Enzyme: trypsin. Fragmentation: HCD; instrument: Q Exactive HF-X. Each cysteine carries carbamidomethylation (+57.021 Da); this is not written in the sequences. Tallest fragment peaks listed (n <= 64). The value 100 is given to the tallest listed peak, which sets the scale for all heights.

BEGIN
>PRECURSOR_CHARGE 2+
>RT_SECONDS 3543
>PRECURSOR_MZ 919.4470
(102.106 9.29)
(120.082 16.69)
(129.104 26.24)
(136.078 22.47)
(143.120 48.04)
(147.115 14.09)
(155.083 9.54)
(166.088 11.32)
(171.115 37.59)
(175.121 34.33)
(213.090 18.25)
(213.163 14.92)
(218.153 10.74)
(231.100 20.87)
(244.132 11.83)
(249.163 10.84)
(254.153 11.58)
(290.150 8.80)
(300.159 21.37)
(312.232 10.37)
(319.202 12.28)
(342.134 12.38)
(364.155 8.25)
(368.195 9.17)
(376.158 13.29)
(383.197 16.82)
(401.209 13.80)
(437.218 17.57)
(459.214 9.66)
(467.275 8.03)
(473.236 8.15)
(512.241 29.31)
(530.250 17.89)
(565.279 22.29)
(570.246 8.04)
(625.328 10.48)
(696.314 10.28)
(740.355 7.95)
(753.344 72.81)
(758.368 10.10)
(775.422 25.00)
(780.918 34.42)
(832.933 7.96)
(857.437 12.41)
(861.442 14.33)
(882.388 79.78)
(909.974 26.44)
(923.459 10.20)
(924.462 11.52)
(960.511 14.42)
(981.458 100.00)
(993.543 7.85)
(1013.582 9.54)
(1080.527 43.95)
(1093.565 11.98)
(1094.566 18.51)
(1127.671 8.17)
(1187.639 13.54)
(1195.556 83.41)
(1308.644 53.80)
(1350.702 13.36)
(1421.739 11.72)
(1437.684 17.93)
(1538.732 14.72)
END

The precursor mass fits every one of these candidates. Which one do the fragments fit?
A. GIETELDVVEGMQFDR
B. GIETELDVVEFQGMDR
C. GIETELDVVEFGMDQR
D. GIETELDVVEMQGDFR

A, sequence GIETELDVVEGMQFDR. Count of matched b and y ions: 18 for A, 16 for B, 15 for C and 16 for D.

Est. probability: 99%
Fragment matches: 120.082 (Imm-F), 143.120 (a2), 171.115 (b2), 175.121 (y1), 213.090 (internal ET-H2O), 231.100 (internal ET), 290.150 (y2), 300.159 (b3), 383.197 (b4-H2O), 401.209 (b4), 437.218 (y3), 459.214 (internal TELD), 512.241 (b5-H2O), 530.250 (b5), 565.279 (y4), 625.328 (b6-H2O), 740.355 (b7-H2O), 753.344 (y6), 758.368 (b7), 857.437 (b8), 882.388 (y7), 981.458 (y8), 1080.527 (y9), 1195.556 (y10), 1308.644 (y11), 1437.684 (y12), 1538.732 (y13)